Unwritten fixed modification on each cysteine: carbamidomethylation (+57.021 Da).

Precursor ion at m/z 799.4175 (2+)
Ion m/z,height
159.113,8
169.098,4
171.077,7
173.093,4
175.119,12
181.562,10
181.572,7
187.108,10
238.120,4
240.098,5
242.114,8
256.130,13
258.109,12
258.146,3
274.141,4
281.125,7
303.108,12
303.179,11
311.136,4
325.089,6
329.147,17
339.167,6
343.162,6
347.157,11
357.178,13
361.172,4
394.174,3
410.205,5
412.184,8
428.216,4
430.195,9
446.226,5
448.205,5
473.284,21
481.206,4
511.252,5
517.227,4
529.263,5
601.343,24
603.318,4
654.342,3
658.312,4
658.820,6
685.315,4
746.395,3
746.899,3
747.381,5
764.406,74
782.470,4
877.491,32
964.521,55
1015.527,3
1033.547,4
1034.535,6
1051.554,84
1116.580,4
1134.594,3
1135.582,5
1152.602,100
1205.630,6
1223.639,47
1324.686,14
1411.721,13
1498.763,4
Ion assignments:
m/z 175.119: y1+
m/z 303.179: y2+
m/z 473.284: y3+
m/z 601.343: y4+
m/z 764.406: y5+
m/z 877.491: y6+
m/z 964.521: y7+
m/z 1051.554: y8+
m/z 1152.602: y9+
m/z 1223.639: y10+
m/z 1324.686: y11+
m/z 1411.721: y12+
m/z 1498.763: y13+
m/z 187.108: b2+
m/z 274.141: b3+
m/z 446.226: b5+
m/z 747.381: y5-NH3+
m/z 1033.547: y8-H2O+
m/z 1034.535: y8-NH3+
m/z 1134.594: y9-H2O+
m/z 1135.582: y9-NH3+
m/z 1205.630: y10-H2O+
m/z 603.318: y10-H2O++
m/z 169.098: b2-H2O+
m/z 256.130: b3-H2O+
m/z 357.178: b4-H2O+
m/z 428.216: b5-H2O+
m/z 529.263: b6-H2O+
m/z 159.113: a2+
m/z 173.093: internal TA
m/z 347.157: internal SSTA
m/z 361.172: internal STAT
Possible sequences:
  VSSTATSSIYQK[+42.0106]QR, high
Mass error: +6.1 ppm
Explained intensity: 76%
Bonds covered: 13 of 13
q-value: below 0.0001
Measured neutral mass: 1596.820 Da

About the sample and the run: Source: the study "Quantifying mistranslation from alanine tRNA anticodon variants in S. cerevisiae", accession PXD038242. Derived from Saccharomyces cerevisiae. Recorded for this sample: material: cells; medium: medium lacking leucine and uracil. Protease: trypsin. Fragment spectra were generated by HCD and measured on Orbitrap Eclipse.